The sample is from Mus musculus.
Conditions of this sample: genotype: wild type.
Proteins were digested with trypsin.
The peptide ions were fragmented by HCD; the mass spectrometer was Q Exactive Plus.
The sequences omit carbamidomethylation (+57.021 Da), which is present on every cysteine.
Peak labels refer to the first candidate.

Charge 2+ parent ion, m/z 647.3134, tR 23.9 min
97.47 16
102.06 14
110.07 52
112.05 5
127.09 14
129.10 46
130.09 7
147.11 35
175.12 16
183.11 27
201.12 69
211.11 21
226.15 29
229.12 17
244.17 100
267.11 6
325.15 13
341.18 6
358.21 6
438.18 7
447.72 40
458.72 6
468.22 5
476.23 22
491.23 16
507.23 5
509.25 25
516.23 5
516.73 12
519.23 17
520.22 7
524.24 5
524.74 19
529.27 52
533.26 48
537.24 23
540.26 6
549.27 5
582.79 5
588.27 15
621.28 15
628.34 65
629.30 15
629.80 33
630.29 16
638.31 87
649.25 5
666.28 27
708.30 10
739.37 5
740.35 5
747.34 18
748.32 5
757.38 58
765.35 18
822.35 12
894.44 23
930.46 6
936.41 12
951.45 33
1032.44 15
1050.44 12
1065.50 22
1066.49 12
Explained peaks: y1 +K 147.11, y2 +P 244.17, y3 +N 358.21, y5 +GN 529.27, y6 +V 628.34, y7 +E 757.38, y8 +H 894.44, y8++ 447.72, y9 +G 951.45, y9++ 476.23, y10 +N 1065.50, y10++ 533.26, y11++ +V 582.79, b2 +EV 229.12, b5 +NGH 537.24, b6 +E 666.28, b7 +V 765.35, b9 +GN 936.41, y1-H2O 129.10, y1-NH3 130.09, y2-H2O 226.15, y3-NH3 341.18, y7-H2O 739.37, y7-NH3 740.35, y10-NH3++ 524.74, b2-H2O 211.11, b3-H2O 325.15, b5-H2O 519.23, b5-NH3 520.22, b6-NH3 649.25, b7-H2O 747.34, b7-NH3 748.32, b10-H2O 1032.44, a1 102.06, a2 201.12, a5 509.25, parent-H2O++ 638.31, internal HE 267.11, internal NGHE 438.18, H immonium 110.07
Top candidate: EVNGHEVGNNPK
Chance of being right: 0.99
Other possibilities: none
Modifications: none | Molecular formula: C53H84N18O20 | Calculated monoisotopic mass: 1292.6109 Da | Backbone bonds with an ion: 10 of 11 | Protein match: Protein PALS2 (Pals2, Q9JLB0) | Organism: Mus musculus | Stretches of unproven order: G8-N9